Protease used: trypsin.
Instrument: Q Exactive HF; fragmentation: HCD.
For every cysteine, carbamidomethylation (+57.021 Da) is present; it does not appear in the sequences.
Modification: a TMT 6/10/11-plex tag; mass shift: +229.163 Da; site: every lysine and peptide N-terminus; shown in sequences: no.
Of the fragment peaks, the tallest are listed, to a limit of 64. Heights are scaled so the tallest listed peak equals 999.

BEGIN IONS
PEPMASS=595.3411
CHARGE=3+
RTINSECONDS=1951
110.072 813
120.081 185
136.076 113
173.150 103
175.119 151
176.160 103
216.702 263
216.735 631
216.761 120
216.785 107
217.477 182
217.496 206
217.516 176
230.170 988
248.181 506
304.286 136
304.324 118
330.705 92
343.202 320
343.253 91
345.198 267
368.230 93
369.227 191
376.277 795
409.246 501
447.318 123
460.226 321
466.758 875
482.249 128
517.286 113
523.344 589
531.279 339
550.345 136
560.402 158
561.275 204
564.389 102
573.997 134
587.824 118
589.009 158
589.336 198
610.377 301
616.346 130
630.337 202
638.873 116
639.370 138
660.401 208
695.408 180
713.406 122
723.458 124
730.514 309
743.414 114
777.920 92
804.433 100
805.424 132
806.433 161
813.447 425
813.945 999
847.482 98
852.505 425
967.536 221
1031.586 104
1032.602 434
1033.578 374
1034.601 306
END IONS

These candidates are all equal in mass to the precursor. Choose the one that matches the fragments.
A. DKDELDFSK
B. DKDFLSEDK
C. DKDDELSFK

Final answer: C, DKDDELSFK. Matched b and y ions stand at 6 for A, 4 for B and 11 for C.

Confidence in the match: 0.98
Assignments: y1 (376.277); y2 (523.344); y3 (610.377); y4 (723.458); y5 (852.505); y6 (967.536); b1 (345.198); b3++ (409.246); b4++ (466.758); b5++ (531.279); b6++ (587.824); prec-H2O+++ (589.336); imm F (120.081); intact tag (230.170)